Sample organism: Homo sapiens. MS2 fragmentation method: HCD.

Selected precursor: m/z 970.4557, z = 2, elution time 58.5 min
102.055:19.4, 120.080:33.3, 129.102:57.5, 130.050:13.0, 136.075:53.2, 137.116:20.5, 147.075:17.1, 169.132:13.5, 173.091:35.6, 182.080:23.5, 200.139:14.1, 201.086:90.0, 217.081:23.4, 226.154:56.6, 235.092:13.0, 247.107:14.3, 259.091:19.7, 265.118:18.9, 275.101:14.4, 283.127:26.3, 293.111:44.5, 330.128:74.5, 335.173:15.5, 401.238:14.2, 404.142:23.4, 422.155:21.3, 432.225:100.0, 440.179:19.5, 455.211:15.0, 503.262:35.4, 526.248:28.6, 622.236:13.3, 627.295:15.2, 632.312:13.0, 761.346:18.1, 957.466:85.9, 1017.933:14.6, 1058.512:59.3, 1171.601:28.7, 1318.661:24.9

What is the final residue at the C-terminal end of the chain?
The residue is methionine (M).

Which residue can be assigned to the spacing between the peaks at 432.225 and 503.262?
The gap equals 71.037 and corresponds to alanine (A), which has a residue mass of 71.037.

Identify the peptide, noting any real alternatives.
{"AEEYEFLTPVEEAPKGM": "90%"}

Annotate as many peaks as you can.
- immonium E, 102.055
- immonium F, 120.080
- immonium Y, 136.075
- a2, 173.091
- b2, 201.086
- int(PK), 226.154
- int(EE), 259.091
- int(EY-CO), 265.118
- int(EY-H2O), 275.101
- int(EY), 293.111
- b3, 330.128
- y3, 335.173
- int(EEY-H2O), 404.142
- int(EEY), 422.155
- y4, 432.225
- int(YEF), 440.179
- int(PVEE), 455.211
- y5, 503.262
- int(PVEEA), 526.248
- b5, 622.236
- y7, 761.346
- y9, 957.466
- y10, 1058.512
- y11, 1171.601
- y12, 1318.661

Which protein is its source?
Rho GDP-dissociation inhibitor 1 (ARHGDIA, P52565), residues 153 to 169.

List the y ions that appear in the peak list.
y3, y4, y5, y7, y9, y10, y11 and y12.

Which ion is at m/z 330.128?
m/z 330.128 represents b3, namely the first 3 residues (AEE), charge 1+.

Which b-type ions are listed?
b2, b3 and b5.